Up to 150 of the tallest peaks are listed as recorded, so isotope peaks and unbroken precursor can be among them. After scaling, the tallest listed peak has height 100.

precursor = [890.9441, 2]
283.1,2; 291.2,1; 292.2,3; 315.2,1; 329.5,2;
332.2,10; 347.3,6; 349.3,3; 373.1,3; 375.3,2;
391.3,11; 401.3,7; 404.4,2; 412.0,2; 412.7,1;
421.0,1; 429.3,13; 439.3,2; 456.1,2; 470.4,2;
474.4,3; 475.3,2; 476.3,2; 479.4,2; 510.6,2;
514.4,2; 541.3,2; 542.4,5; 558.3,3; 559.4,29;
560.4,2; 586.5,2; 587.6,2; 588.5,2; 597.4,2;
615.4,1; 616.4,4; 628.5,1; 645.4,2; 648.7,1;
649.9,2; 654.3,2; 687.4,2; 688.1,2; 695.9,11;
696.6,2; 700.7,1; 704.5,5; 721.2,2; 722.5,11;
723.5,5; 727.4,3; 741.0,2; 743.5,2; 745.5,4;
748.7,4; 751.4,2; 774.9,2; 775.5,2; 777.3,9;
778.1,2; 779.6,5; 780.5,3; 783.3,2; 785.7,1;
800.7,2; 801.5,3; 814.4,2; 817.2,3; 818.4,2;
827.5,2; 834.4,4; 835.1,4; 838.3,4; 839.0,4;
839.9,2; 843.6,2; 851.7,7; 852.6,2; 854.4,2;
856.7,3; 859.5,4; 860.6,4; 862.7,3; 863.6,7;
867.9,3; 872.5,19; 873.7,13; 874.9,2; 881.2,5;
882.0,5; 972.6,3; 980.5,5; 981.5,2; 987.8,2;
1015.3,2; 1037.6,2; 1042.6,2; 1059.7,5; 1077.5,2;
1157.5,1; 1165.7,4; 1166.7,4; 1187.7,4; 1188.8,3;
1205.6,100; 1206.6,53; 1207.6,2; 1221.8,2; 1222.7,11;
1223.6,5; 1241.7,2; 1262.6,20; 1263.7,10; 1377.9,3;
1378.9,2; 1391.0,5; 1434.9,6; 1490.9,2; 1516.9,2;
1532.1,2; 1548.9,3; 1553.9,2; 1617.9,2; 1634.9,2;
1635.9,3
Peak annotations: 347.3 [y3]; 722.5 [y6]; 851.7 [y7]; 980.5 [y8]; 1205.6 [y10]; 695.9 [y11^2]; 777.3 [y12^2]; 391.3 [b3]; 801.5 [b6]; 1059.7 [b8]; 1222.7 [b9]; 1434.9 [b11]; 1634.9 [b13]; 541.3 [y5-18]; 542.4 [y5-17]; 704.5 [y6-18]; 1187.7 [y10-18]; 558.3 [b4-18]; 1042.6 [b8-17]; 559.4 [y5 or b4-17]; 723.5 [y6 13C]; 852.6 [y7 13C]; 981.5 [y8 13C]; 1188.8 [y10-18 13C]; 1206.6 [y10 13C]; 1223.6 [b9 13C]
Candidate peptides:
  LNYK[Carbamidomethyl]PQEEYPDLSK - 70%

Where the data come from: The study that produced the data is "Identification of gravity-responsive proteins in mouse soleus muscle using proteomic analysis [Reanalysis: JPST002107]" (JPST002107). Sample source (organism): Mus musculus. Experimental condition: strain: C57BL/6J; material: soleus muscle; treatment: spaceflight. Digestion of the proteins employed trypsin. Mass spectrometer: LTQ Orbitrap Elite. Fragment m/z values are accurate only to about 0.5.